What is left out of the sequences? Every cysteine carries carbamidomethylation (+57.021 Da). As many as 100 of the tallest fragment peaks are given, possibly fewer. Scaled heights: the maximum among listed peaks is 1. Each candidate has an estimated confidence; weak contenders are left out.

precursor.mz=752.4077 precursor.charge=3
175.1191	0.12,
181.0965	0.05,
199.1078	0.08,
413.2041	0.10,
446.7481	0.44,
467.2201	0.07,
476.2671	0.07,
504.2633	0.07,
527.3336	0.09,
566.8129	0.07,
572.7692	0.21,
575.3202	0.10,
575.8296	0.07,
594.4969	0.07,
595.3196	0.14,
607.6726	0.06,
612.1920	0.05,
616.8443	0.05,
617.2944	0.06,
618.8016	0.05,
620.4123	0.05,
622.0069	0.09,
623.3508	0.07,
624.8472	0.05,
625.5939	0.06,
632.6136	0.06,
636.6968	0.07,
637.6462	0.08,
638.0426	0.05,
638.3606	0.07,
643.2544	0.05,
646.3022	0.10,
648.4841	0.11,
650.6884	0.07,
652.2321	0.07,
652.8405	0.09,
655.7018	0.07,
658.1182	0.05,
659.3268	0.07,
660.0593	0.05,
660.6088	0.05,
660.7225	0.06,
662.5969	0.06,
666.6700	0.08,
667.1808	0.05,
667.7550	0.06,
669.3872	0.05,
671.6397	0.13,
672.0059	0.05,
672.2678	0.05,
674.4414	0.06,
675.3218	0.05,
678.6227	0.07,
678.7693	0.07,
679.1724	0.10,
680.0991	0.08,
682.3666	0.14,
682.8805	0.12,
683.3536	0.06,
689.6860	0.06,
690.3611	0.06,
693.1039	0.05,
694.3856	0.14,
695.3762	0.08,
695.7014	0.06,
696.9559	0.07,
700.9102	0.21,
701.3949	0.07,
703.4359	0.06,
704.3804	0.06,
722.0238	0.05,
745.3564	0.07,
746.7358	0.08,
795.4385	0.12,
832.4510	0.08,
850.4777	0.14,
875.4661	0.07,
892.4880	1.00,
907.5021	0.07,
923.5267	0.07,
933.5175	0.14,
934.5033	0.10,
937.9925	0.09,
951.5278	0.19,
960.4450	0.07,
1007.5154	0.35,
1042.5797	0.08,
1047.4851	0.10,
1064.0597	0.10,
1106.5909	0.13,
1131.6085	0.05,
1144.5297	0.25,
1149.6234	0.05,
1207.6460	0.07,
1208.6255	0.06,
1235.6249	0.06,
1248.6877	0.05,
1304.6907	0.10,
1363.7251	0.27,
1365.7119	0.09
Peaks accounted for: 175.1191 (y1 +R); 467.2201 (y3 +YE); 595.3196 (y4 +K); 694.3856 (y5 +V); 795.4385 (y6 +T); 892.4880 (y7 +P); 446.7481 (y7^2); 1007.5154 (y8 +D); 504.2633 (y8^2); 1106.5909 (y9 +V); 1207.6460 (y10 +T); 1304.6907 (y11 +P); 652.8405 (y11^2); 1064.0597 (y18^2); 527.3336 (b4); 850.4777 (b7 +PPE); 951.5278 (b8 +T); 476.2671 (b8^2); 1149.6234 (b10 +PT); 575.3202 (b10^2); 1248.6877 (b11 +V); 624.8472 (b11^2); 1363.7251 (b12 +D); 682.3666 (b12^2); 875.4661 (y7-17); 703.4359 (b6-18); 933.5175 (b8-18); 934.5033 (b8-17); 1131.6085 (b10-18); 566.8129 (b10-17^2); 923.5267 (a8); 746.7358 (prec-17^3); 181.0965 (internal TP-18); 199.1078 (internal TP); 413.2041 (internal PTVD)
Best hit: KLERPPETPTVDPTVKYER
Reliability: very high
Not ruled out: none
Mods: none | Precursor error: +2.4 ppm | Cleavages seen: 13 of 18 | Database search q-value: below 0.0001

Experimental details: Origin (species): Homo sapiens. The sample: strain: HEK293T; material: cells; treatment: paclitaxel (mitotic arrest); time: mitosis; medium: DMEM with 10% fetal bovine serum; extract: anti-FLAG immunoprecipitation, in-gel digest. For digestion, trypsin was used. For these measurements the instrument was Q Exactive HF and fragmentation was done by HCD.